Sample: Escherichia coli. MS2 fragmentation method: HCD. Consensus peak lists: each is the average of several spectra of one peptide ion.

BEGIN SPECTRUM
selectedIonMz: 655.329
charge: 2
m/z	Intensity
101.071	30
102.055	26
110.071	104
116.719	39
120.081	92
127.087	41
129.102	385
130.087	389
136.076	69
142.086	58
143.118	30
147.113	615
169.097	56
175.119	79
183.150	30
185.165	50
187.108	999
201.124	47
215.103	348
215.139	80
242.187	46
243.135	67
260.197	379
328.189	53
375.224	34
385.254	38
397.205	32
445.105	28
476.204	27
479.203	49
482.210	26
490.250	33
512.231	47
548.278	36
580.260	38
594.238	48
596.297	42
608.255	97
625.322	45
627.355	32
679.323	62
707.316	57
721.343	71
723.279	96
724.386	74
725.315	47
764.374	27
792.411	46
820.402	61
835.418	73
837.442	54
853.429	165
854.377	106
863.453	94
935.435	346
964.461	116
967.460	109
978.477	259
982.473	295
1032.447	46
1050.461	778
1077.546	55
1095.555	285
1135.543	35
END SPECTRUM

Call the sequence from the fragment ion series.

The 2+ precursor at m/z 655.329 corresponds to a neutral mass of 1308.643 Da.

y series from the C-terminal end, starting value H2O + H+ (19.018):
y1 147.113: +128.095 = K
y2 260.197: +113.084 = L/I
y3 375.224: +115.027 = D
y4 490.250: +115.026 = D
y ion 982.473: +492.223 = an unread stretch
y ion 1095.555: +113.082 = L/I
What is left from the last y ion to MH+: 214.10 = a gap that fits D + V (order open)

b ladder from the N-terminus, baseline proton = 1.007:
b2 215.103: +214.096 = a gap that fits D + V (order open)
b3 328.189: +113.086 = L/I
b ion 608.255: +280.066 = an unread stretch
b ion 707.316: +99.061 = V
b ion 820.402: +113.086 = L/I
b ion 935.435: +115.033 = D
b ion 1050.461: +115.026 = D
What is left from the last b ion to MH+ less water: 241.18 = a gap that fits K + L/I (order open)

So far the sequence reads <gap 214.096>L<gap 280.066>VLDDLK, with masses in place of the unread parts. L is written for L/I.

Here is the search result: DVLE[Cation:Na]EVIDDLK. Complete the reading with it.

- DV: calculated 214.095, observed 214.096
- E[Cation:Na]E: calculated 280.067, observed 280.066
The whole peptide comes to 1308.643 Da, against 1308.643 measured.

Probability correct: 90%
Lower-ranked matches: DVLEEVIDDLK with a sodium ion in place of a proton (+21.982 Da); the site is not settled, probability 5%
Ion assignments (first sequence): a2 at 187.108, b9 at 1050.461, y1 at 147.113, y1-NH3 at 130.087, y1-H2O at 129.102, y2 at 260.197, b2 at 215.103, b8 at 935.435, y8 at 982.473, y9 at 1095.555, y8-H2O at 964.461, b5 at 608.255, a6 at 679.323, b7 at 820.402, b6 at 707.316, y9-H2O at 1077.546, b3 at 328.189, y2-H2O at 242.187, b9-H2O at 1032.447, a7 at 792.411, a5 at 580.260, y9 2+ at 548.278, y3 at 375.224, y4 at 490.250, Imm-E at 102.055